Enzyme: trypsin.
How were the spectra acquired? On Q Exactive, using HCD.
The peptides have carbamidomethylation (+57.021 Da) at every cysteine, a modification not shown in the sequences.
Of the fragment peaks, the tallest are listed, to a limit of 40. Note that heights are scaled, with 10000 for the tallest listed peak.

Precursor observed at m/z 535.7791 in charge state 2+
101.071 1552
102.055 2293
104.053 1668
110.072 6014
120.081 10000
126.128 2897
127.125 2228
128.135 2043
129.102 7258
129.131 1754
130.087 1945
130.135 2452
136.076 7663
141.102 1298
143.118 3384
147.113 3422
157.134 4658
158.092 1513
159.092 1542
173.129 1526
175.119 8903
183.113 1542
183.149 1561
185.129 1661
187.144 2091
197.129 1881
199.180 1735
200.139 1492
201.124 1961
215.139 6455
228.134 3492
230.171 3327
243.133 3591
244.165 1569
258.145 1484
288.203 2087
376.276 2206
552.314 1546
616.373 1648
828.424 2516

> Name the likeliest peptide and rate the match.
LEFETYLR
Estimated probability: 98%

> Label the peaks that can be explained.
175.12 is y1 | 288.20 is y2 | 552.31 is y4 | 828.42 is y6 | 243.13 is b2 | 158.09 is y1-17 | 215.14 is a2 | 102.06 is Imm-E | 120.08 is Imm-F | 136.08 is Imm-Y

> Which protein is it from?
DNA repair protein complementing XP-C cells (XPC, Q01831), residues 184 to 191.

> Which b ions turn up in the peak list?
b2.

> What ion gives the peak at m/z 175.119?
Peak at m/z 175.119, assigned y1: the last residue (R), charge 1+.

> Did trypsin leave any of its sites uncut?
Count: 0.